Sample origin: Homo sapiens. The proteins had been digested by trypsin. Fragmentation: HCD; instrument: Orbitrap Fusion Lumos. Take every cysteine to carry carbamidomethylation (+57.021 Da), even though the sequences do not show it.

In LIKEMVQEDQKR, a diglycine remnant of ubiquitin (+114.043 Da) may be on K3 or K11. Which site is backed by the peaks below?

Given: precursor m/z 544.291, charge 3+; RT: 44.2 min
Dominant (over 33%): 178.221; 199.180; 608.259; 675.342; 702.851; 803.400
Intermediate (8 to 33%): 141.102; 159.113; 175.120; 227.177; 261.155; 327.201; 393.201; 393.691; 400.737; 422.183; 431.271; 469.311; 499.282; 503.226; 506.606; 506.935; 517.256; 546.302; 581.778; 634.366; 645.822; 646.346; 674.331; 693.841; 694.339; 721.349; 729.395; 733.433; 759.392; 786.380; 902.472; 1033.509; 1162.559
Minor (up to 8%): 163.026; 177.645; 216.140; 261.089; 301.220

Position of the modification: K3. Written out: LIK(+114.04)EMVQEDQKR. The signal assigned to y(5) at 675.342, y(6) at 803.400 and y(8) at 1033.509 is compatible with K3 and not with K11.

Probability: 0.99
Peak annotations:
mz,ion
702.851,y(10)++
199.180,a(2)
803.400,y(6)
675.342,y(5)
759.392,y(11)++
1033.509,y(8)
581.778,y(9)++
902.472,y(7)
546.302,y(4)
729.395,b(5)
431.271,y(3)
786.380,y(6)-NH3
227.177,b(2)
393.691,y(6)-NH3++
393.201,y(6)-H2O++
694.339,y(10)-NH3++
503.226,int(K(+114.04)EM)
1162.559,y(9)
469.311,b(3)
693.841,y(10)-H2O++
175.120,y(1)
517.256,y(8)++
216.140,y(3)++
261.089,int(EM)